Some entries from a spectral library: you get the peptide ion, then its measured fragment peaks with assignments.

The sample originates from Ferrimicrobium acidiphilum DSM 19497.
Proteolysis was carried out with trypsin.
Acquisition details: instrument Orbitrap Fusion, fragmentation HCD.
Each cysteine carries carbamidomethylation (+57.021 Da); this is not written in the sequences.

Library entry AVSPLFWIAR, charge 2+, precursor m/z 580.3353
[127.074]=5  [130.544]=6  [143.118]=13[a2]
[171.113]=17[b2]  [173.392]=100  [195.375]=7
[207.724]=8  [241.300]=7  [451.766]=20[y7^2]
[473.061]=8  [486.281]=8[y8-18^2]  [495.286]=13[y8^2]
[545.318]=15[y4]  [563.877]=8  [620.362]=8
[653.835]=9  [692.391]=27[y5]  [805.475]=16[y6]
[902.531]=35[y7]  [989.557]=29[y8]
Estimated confidence: 99%

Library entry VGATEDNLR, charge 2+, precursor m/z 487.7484
[109.159]=9  [113.197]=9  [119.171]=11
[155.081]=15  [157.097]=27[b2]  [173.383]=47
[173.402]=100  [175.120]=22[y1]  [244.167]=14
[287.825]=15  [517.279]=20[y4]  [602.348]=20
[607.103]=15  [646.324]=19[y5]  [747.367]=47[y6]
[774.463]=22  [818.408]=30[y7]  [875.425]=93[y8]
Estimated confidence: 99%

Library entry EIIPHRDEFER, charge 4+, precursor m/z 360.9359
[129.066]=10  [166.062]=1  [169.134]=1
[173.394]=4  [175.119]=10[y1]  [183.150]=1
[197.129]=29  [199.181]=5  [215.139]=1[a2]
[225.123]=1[b2-18]  [235.120]=3[internal PH]  [253.628]=3
[286.151]=1[y2-18]  [304.160]=4[y2]  [318.150]=3
[324.156]=1  [330.159]=11[y7^3]  [356.506]=6
[377.686]=2  [400.205]=3[y9^3]  [407.678]=1
[409.195]=2[internal HRD]  [426.205]=11[y6^2]  [451.230]=5[y3]
[456.207]=1  [464.718]=1  [465.212]=1
[477.214]=1  [477.709]=2  [485.729]=3[y7-18^2]
[486.222]=7[y7-17^2]  [494.734]=71[y7^2]  [499.727]=3
[506.248]=4[internal PHRD]  [513.243]=1  [534.255]=5[y8-18^2]
[534.749]=8[y8-17^2]  [538.242]=1[internal HRDE]  [543.261]=100[y8^2]
[562.263]=4[y4-18]  [580.272]=5[y4]  [599.806]=1[y9^2]
[607.293]=1  [635.289]=3[internal PHRDE]  [677.289]=1[y5-18]
[678.278]=1[y5-17]  [695.301]=6[y5]  [814.348]=2
[831.379]=1  [832.363]=1  [834.373]=2[y6-17]
[883.417]=1  [911.398]=5  [928.430]=1
[929.415]=1
Estimated confidence: 99%